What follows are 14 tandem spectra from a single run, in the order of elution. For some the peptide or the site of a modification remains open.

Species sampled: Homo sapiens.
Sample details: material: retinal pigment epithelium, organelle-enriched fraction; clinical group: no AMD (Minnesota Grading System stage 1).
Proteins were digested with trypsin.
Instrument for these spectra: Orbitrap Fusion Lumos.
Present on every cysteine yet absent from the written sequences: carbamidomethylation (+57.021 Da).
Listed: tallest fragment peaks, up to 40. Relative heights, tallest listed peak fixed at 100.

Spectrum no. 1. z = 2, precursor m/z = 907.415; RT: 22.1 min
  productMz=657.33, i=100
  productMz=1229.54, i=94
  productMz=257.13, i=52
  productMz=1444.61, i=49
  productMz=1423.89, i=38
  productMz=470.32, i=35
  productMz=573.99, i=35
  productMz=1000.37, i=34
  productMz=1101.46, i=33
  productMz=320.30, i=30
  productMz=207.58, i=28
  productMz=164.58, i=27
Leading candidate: AGQLSQGAAEEDHGCRK
Estimated probability: 0.90
Theoretical neutral mass: 1812.8173 Da
Intensity explained: 59%
Bonds covered: 5 of 16
Taxon: Homo sapiens
Marked peaks: 657.33: y5, 1101.46: y9, 1229.54: y11, 1444.61: y13, 257.13: b3

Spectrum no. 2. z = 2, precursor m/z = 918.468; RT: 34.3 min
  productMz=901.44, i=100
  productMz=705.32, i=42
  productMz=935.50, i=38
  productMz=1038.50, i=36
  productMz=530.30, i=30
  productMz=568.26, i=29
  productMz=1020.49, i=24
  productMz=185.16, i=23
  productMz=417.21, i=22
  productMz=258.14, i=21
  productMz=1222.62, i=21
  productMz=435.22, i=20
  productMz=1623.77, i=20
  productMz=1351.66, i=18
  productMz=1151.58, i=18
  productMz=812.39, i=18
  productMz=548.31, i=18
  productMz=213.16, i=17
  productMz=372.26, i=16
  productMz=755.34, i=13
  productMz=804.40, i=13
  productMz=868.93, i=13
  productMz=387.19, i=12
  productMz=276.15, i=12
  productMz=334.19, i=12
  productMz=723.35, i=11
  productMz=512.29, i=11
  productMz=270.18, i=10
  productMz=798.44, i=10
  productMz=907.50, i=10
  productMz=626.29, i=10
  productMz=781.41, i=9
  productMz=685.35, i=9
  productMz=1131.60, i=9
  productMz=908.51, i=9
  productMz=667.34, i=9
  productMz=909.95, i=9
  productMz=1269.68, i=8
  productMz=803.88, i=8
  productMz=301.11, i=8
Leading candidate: VLGSQEALHPVHYEEK
Estimated probability: 0.99
Theoretical neutral mass: 1834.9214 Da
Intensity explained: 80%
Bonds covered: 12 of 15
Taxon: Homo sapiens
Marked peaks: 276.15: y2, 568.26: y4, 705.32: y5, 804.40: y6, 901.44: y7, 1038.50: y8, 1151.58: y9, 1222.62: y10, 1351.66: y11, 1623.77: y14, 812.39: y14^2, 868.93: y15^2, 213.16: b2, 270.18: b3, 685.35: b7, 798.44: b8, 935.50: b9, 1131.60: b11, 258.14: y2-H2O, 387.19: y3-H2O, 1020.49: y8-H2O, 803.88: y14-NH3^2, 667.34: b7-H2O, 781.41: b8-NH3, 185.16: a2, 907.50: a9, 909.95: precursor-NH3^2, 334.19: int HPV, 626.29: int PVHYE, 755.34: int PVHYEE

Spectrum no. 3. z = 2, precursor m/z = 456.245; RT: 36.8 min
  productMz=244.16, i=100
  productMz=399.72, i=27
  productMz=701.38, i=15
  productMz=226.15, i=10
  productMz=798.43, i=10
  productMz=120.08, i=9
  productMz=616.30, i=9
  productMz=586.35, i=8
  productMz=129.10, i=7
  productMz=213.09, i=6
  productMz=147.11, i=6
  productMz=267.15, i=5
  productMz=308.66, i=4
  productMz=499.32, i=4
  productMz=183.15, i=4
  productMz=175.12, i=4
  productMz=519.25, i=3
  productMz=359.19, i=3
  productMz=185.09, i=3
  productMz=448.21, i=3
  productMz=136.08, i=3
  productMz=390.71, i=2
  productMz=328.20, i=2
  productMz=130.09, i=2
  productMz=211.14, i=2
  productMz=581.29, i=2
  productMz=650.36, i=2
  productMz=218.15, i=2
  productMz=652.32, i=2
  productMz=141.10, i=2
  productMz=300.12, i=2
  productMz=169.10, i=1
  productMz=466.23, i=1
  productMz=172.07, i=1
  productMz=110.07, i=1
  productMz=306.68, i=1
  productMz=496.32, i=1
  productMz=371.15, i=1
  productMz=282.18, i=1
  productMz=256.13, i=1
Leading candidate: EPKEPSPK
Estimated probability: 0.90
Theoretical neutral mass: 910.4760 Da
Intensity explained: 48%
Bonds covered: 3 of 7
Taxon: Homo sapiens
Marked peaks: 147.11: y1, 244.16: y2, 581.29: b5, 129.10: y1-H2O, 130.09: y1-NH3, 226.15: y2-H2O, 466.23: b4-H2O, 185.09: int PS

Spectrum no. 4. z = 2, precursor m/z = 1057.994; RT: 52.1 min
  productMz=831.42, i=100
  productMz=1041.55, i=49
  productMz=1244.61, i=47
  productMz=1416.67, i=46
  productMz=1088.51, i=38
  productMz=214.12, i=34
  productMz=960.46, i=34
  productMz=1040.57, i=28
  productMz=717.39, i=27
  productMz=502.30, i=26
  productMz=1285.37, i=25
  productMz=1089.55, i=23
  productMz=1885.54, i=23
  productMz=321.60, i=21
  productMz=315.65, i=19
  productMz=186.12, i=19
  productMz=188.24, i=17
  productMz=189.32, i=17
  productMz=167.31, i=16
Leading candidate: NVASGGGGVGDGVQEPTTGNWR
Estimated probability: 0.90
Theoretical neutral mass: 2113.9777 Da
Intensity explained: 52%
Bonds covered: 6 of 21
Taxon: Homo sapiens
Marked peaks: 831.42: y7, 960.46: y8, 1088.51: y9, 1244.61: y11, 1416.67: y13, 214.12: b2, 186.12: a2

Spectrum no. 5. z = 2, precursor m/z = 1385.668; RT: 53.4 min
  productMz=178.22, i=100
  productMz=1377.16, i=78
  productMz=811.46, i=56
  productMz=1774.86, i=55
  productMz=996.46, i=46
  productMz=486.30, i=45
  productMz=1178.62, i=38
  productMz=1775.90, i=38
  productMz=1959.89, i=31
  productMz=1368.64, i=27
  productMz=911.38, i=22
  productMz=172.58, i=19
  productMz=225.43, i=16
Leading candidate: KPEASGPEAEPCPELHTEPVEPLTR
Estimated probability: 0.60
Marked peaks: 486.30: y4, 811.46: y7, 1178.62: y10, 1774.86: y15, 996.46: b10, 1959.89: b18, 1377.16: precursor-NH3^2

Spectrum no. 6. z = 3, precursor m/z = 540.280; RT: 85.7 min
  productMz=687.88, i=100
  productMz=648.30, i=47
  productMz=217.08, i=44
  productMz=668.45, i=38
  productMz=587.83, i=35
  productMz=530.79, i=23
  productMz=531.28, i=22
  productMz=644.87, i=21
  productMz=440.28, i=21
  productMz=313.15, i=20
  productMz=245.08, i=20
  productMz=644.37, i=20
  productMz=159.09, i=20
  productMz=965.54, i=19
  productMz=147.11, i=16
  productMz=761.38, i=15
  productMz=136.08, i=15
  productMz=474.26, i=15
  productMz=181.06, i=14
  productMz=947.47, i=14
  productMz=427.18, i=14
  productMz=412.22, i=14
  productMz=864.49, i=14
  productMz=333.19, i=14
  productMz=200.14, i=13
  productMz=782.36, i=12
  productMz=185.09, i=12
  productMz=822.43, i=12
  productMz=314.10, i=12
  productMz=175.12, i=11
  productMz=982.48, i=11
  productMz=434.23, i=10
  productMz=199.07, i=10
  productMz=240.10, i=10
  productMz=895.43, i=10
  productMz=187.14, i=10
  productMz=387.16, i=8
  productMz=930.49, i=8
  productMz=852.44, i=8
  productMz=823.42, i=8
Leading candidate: DESLNIFQNLNRR
Estimated probability: 0.90
Theoretical neutral mass: 1617.8223 Da
Intensity explained: 39%
Bonds covered: 5 of 12
Taxon: Homo sapiens
Marked peaks: 175.12: y1, 474.26: y7^2, 587.83: y9^2, 644.37: y10^2, 687.88: y11^2, 245.08: b2, 930.49: y7-NH3, 314.10: b3-H2O, 427.18: b4-H2O, 217.08: a2, 644.87: y10^2 13C

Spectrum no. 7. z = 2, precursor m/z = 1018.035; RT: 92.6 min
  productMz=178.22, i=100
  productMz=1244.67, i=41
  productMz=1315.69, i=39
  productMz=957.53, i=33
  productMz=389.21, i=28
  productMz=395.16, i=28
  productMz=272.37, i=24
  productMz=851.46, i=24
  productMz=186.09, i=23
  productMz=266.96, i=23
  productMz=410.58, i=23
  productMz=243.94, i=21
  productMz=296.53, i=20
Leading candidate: YGISGELAMRPLASLSGGQK
Estimated probability: 0.90
Theoretical neutral mass: 2034.0568 Da
Intensity explained: 38%
Bonds covered: 5 of 19
Taxon: Homo sapiens
Marked peaks: 389.21: y4, 957.53: y10, 1244.67: y12, 1315.69: y13, 851.46: y17^2

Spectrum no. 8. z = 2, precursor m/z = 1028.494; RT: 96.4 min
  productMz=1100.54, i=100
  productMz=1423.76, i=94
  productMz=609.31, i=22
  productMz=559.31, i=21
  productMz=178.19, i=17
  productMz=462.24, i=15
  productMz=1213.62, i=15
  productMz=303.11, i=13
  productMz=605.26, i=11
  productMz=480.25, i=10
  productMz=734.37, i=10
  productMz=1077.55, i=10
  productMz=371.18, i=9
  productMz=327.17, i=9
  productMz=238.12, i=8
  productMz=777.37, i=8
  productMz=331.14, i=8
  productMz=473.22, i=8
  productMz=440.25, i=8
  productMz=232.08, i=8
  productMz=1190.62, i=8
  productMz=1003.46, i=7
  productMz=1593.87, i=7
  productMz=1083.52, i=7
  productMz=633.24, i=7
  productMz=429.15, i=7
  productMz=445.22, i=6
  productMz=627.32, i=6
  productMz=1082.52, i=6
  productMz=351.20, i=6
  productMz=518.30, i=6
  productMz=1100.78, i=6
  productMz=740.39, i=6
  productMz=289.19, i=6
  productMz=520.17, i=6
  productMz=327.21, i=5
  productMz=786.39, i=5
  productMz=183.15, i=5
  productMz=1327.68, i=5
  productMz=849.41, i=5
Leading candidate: CAACGLPILPPEGSDETIR
Estimated probability: 0.99
Theoretical neutral mass: 2054.9765 Da
Intensity explained: 58%
Bonds covered: 10 of 18
Taxon: Homo sapiens
Marked peaks: 518.30: y4, 777.37: y7, 1003.46: y9, 1100.54: y10, 1213.62: y11, 1423.76: y13, 1593.87: y15, 232.08: b2, 303.11: b3, 520.17: b5, 633.24: b6, 1082.52: y10-H2O, 605.26: a6, 331.14: int CGL, 1083.52: y10-H2O 13C

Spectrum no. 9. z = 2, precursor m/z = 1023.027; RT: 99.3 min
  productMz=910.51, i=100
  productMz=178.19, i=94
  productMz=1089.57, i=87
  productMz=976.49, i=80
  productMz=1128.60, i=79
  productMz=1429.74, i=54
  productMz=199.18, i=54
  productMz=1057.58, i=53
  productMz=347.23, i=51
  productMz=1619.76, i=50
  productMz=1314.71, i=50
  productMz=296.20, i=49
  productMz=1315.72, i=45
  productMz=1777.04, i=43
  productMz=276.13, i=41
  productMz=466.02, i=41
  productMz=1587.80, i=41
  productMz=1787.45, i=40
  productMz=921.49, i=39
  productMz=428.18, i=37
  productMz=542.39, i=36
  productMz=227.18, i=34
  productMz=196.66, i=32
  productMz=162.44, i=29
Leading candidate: LALCSADSVAFPVLTHSTR
Estimated probability: 0.90
Theoretical neutral mass: 2044.0412 Da
Intensity explained: 30%
Bonds covered: 6 of 18
Taxon: Homo sapiens
Marked peaks: 910.51: y8, 1057.58: y9, 1128.60: y10, 1314.71: y12, 1429.74: y13, 1587.80: y15

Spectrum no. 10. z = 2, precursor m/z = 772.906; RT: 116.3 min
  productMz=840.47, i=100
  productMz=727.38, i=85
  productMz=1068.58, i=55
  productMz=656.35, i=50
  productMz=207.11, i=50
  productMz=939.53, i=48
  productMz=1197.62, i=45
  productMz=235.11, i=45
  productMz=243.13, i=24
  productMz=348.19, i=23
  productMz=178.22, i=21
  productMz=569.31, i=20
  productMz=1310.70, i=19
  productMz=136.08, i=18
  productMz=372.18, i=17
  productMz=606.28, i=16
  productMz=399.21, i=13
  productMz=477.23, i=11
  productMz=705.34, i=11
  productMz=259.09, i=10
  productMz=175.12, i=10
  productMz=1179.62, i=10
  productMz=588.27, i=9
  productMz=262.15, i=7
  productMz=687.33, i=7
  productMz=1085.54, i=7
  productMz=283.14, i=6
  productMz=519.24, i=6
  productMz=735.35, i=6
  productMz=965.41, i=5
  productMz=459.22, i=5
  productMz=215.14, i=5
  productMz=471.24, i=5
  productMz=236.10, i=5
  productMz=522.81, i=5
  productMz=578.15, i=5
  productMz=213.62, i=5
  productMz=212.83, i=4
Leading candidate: SFLEEVLASGLHSR
Estimated probability: 0.99
Theoretical neutral mass: 1543.7995 Da
Intensity explained: 87%
Bonds covered: 11 of 13
Taxon: Homo sapiens
Marked peaks: 175.12: y1, 262.15: y2, 399.21: y3, 569.31: y5, 656.35: y6, 727.38: y7, 840.47: y8, 939.53: y9, 1068.58: y10, 1197.62: y11, 1310.70: y12, 235.11: b2, 348.19: b3, 477.23: b4, 606.28: b5, 705.34: b6, 459.22: b4-H2O, 588.27: b5-H2O, 687.33: b6-H2O, 207.11: a2, 215.14: int LE-CO, 243.13: int LE, 259.09: int EE, 372.18: int LEE, 519.24: int FLEE

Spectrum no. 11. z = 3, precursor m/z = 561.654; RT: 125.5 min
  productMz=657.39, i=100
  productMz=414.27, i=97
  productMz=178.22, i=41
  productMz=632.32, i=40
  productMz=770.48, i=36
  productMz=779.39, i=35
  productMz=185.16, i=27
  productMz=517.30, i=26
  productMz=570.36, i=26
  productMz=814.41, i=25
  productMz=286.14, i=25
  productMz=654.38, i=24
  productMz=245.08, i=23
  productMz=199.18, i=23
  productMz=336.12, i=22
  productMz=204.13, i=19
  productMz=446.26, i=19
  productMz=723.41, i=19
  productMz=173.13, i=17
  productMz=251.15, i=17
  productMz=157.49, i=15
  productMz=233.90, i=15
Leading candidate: VLQEALCVISGVPGLK
Estimated probability: 0.90
Theoretical neutral mass: 1681.9437 Da
Intensity explained: 48%
Bonds covered: 6 of 15
Taxon: Homo sapiens
Marked peaks: 414.27: y4, 570.36: y6, 657.39: y7, 770.48: y8, 654.38: b6, 814.41: b7, 185.16: a2

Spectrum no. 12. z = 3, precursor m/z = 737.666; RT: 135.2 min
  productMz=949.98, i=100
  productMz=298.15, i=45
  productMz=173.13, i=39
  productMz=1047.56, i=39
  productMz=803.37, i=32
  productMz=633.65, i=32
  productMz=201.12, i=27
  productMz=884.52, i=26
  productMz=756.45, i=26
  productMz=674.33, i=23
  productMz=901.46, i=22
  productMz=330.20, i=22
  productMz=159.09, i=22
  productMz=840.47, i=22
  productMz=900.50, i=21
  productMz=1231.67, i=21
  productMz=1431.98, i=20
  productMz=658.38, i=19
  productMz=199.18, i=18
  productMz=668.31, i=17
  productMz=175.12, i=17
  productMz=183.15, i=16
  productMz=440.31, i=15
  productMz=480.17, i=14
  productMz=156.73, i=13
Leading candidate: NDQLCLCYDLLECLPER
Estimated probability: 0.60
Marked peaks: 175.12: y1, 674.33: y5, 803.37: y6

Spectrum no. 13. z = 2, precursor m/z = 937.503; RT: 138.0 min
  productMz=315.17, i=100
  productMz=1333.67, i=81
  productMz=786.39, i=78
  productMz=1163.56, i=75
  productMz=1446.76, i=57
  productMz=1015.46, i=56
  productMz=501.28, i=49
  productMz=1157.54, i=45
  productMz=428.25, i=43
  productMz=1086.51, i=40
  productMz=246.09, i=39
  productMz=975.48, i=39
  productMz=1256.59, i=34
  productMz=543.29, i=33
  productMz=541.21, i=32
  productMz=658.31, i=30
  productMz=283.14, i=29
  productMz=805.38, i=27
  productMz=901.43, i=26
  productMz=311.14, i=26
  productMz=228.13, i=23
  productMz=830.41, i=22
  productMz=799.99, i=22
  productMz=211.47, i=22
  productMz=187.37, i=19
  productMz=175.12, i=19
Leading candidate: NSLLIGLSTGLFDANNPK
Estimated probability: 0.90
Theoretical neutral mass: 1872.9945 Da
Intensity explained: 48%
Bonds covered: 8 of 17
Taxon: Homo sapiens
Marked peaks: 543.29: y5, 658.31: y6, 805.38: y7, 975.48: y9, 1163.56: y11, 1333.67: y13, 1446.76: y14, 315.17: b3, 428.25: b4, 901.43: y8-NH3

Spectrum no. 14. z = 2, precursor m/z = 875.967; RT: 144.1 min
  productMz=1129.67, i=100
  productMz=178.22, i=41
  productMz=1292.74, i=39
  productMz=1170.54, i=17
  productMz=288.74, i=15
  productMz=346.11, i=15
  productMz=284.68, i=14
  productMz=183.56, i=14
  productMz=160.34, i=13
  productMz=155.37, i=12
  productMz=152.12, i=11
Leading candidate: ACNIYPLSFLLNLGR
Estimated probability: 0.60
Marked peaks: 1129.67: y10, 1292.74: y11, 346.11: b3